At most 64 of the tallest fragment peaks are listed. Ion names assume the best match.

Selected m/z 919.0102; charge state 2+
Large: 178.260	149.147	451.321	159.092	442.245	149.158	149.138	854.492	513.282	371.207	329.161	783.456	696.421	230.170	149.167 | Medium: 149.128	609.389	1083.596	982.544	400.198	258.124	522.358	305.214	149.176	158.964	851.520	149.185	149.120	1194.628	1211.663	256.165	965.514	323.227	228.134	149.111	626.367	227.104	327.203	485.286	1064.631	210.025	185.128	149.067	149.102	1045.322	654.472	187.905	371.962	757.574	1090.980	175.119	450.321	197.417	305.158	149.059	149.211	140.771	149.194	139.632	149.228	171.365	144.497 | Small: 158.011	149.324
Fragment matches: y1 at 451.321; y2 at 522.358; y3 at 609.389; y4 at 696.421; y5 at 783.456; y6 at 854.492; y7 at 982.544; y8 at 1083.596; y9 at 1211.663; b2 at 185.128; b3 at 371.207; b4 at 442.245; b5 at 513.282; b6 at 626.367; y9-NH3 at 1194.628; b9-H2O at 965.514; a5 at 485.286; int(AAL) at 256.165; int(WAA) at 329.161; W immonium at 159.092; intact tag at 305.214
Best hit: AIWAALQTQASSSAK[TMTpro]
Conf.: 99%
PTMs: a TMTpro tag on K15; Chemical formula: C75[13C]7H134N20[15N]2O25; Precursor mass error: -0.4 ppm; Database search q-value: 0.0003; Organism: Mus musculus; Precursor neutral mass: 1836.006 Da; Residues whose order the peaks leave open: A1-I2

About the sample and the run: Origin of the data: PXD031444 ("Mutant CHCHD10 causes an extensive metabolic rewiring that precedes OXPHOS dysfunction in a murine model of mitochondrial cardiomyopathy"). The sample was obtained from Mus musculus. The sample: material: heart. Proteolytic enzyme: trypsin. Setup: Orbitrap Fusion Lumos, HCD.